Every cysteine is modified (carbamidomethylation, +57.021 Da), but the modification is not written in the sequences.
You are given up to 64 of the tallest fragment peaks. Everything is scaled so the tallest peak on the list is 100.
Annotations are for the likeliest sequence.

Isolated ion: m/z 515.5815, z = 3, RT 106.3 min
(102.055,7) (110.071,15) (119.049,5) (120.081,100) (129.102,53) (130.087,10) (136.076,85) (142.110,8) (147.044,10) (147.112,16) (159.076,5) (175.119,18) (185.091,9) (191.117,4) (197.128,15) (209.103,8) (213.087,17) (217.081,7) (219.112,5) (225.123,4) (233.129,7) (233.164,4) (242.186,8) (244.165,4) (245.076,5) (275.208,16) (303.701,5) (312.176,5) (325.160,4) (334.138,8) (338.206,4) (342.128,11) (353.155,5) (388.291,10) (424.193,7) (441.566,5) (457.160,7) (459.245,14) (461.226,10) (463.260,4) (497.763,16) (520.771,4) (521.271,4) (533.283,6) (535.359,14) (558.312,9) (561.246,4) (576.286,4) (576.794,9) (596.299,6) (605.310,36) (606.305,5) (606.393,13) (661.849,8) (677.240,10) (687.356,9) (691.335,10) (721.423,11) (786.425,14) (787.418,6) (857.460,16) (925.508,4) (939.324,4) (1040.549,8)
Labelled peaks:
102.055	immonium E
120.081	immonium F
129.102	y1-H2O
130.087	y1-NH3
136.076	immonium Y
147.112	y1
185.091	int(PD-CO)
191.117	int(AF-CO)
213.087	int(PD)
217.081	int(DE-CO)
219.112	int(AF)
233.129	a2
242.186	int(LK)
245.076	int(DE)
275.208	y2
303.701	y5(2+)
334.138	int(FDA)
342.128	int(PDE)
388.291	y3
461.226	y12(3+)
463.260	y8(2+)
520.771	y9(2+)
521.271	y9(2+) 13C
535.359	y4
576.286	y10-H2O(2+)
606.393	y5
677.240	b6
691.335	y12(2+)
721.423	y6
925.508	y8
Best candidate: YPDEN[Deamidated]GFDAFLKK
ID confidence: 0.99
Modified residues: deamidation on N5
Elemental formula: C72H101N15O23
Precursor error: +2.1 ppm
Share of listed intensity explained: 61%
Bond coverage: 10 of 12
Observed mass: 1543.723 Da
Residues the ladder does not order: P2-E4

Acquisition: Sample source (organism): Homo sapiens. Recorded for this sample: strain: primary erythroid progenitor (CFU-E) cells; material: whole cell lysate; clinical group: healthy donor; treatment: unstimulated, growth factor deprived; method: label-free LC-MS/MS, Q Exactive. For digestion, trypsin was used. The technique used to fragment the peptides was HCD.